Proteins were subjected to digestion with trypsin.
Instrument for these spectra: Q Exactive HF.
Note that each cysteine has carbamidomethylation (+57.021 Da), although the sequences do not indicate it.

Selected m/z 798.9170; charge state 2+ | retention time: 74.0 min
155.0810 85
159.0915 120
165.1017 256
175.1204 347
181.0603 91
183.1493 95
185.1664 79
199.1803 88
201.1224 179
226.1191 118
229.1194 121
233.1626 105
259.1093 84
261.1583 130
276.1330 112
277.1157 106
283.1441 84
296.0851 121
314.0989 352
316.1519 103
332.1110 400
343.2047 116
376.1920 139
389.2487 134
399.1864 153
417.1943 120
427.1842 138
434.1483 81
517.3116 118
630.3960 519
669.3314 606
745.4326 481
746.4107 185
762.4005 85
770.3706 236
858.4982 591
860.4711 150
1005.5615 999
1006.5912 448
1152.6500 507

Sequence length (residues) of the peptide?
Length: 13 residues.

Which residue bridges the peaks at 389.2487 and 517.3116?
Taking the difference yields 128.0629, in agreement with glutamine (Q), residue mass 128.0586.

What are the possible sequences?
ESDLFFLDLQTLR (prob. 0.99)

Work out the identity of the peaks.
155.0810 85 n/a
159.0915 120 n/a
165.1017 256 n/a
175.1204 347 y1
181.0603 91 n/a
183.1493 95 n/a
185.1664 79 n/a
199.1803 88 n/a
201.1224 179 internal-DL-CO
226.1191 118 n/a
229.1194 121 internal-DL
233.1626 105 n/a
259.1093 84 n/a
261.1583 130 n/a
276.1330 112 n/a
277.1157 106 n/a
283.1441 84 n/a
296.0851 121 n/a
314.0989 352 b3-H2O
316.1519 103 internal-SDL
332.1110 400 b3
343.2047 116 n/a
376.1920 139 n/a
389.2487 134 y3
399.1864 153 n/a
417.1943 120 n/a
427.1842 138 b4-H2O
434.1483 81 n/a
517.3116 118 y4
630.3960 519 y5
669.3314 606 n/a
745.4326 481 y6
746.4107 185 n/a
762.4005 85 n/a
770.3706 236 n/a
858.4982 591 y7
860.4711 150 n/a
1005.5615 999 y8
1006.5912 448 n/a
1152.6500 507 y9

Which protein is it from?
Bone morphogenetic protein 8A (BMP8A, Q7Z5Y6), residues 176 to 188 (other genes whose proteins hold it: 1).

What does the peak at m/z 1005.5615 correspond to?
m/z: 1005.5615 | Ion: y8 | Description: the last 8 residues (FLDLQTLR), charge 1+